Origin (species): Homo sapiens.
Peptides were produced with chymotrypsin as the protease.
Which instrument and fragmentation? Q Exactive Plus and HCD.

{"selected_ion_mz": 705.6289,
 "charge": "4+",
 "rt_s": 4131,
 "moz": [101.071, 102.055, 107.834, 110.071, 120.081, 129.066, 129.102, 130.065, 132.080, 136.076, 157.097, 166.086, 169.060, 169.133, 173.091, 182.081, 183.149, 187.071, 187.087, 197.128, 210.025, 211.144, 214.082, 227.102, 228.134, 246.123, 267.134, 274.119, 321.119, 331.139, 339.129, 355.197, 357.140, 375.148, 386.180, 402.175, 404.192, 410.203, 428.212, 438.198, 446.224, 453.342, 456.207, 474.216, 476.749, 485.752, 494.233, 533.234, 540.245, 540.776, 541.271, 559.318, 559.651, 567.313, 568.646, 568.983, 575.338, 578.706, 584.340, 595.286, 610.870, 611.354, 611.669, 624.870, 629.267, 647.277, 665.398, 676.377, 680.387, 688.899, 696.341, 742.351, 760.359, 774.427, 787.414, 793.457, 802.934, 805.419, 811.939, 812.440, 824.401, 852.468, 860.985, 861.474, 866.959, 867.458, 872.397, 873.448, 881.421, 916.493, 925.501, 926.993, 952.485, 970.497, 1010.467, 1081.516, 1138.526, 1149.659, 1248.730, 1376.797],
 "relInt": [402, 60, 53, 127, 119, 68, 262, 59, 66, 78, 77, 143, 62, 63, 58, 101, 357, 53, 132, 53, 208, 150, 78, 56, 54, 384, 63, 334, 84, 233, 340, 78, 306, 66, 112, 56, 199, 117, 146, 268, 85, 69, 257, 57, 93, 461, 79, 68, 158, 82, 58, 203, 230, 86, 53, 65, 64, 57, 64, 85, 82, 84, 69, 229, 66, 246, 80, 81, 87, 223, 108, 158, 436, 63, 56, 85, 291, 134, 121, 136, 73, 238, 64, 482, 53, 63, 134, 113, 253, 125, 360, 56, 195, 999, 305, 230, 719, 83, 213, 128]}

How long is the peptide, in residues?
Residue count: 26.

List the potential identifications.
EGSTVPEKKTPKSPVGVQPILNEHTF
Certainty: 99%

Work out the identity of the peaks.
166.09 y1, 267.13 y2, 404.19 y3, 533.23 y4, 647.28 y5, 760.36 y6, 873.45 y7, 970.50 y8, 485.75 y8^2, 187.07 b2, 375.15 b4, 474.22 b5, 811.94 b16^2, 861.47 b17^2, 925.50 b18^2, 386.18 y3-H2O, 629.27 y5-H2O, 742.35 y6-H2O, 952.49 y8-H2O, 476.75 y8-H2O^2, 540.78 y9-H2O^2, 541.27 y9-NH3^2, 169.06 b2-H2O, 357.14 b4-H2O, 456.21 b5-H2O, 774.43 b15-H2O^2, 802.93 b16-H2O^2, 852.47 b17-H2O^2, 916.49 b18-H2O^2, 102.06 a1, 446.22 a5, 129.10 internal VG-CO, 157.10 internal VG, 169.13 internal VP-CO, 183.15 internal PI-CO, 197.13 internal VP, 211.14 internal PI, 227.10 internal PE, 228.13 internal VQ, 355.20 internal PEK, 494.23 internal LNEH, 567.31 internal PILNE, 584.34 internal PEKKT, 101.07 imm Q, 110.07 imm H, 120.08 imm F, 812.44 b16^2+i
Further peaks fit a co-eluting peptide: SWGAEGQRPGFGY, charge 2, m/z 706.32; its peaks: 182.08 y1, 274.12 b2, 331.14 b3, 402.18 b4, 540.25 y5, 696.34 y6, 824.40 y7, 872.40 b8, 881.42 y8, 1010.47 y9, 1138.53 y11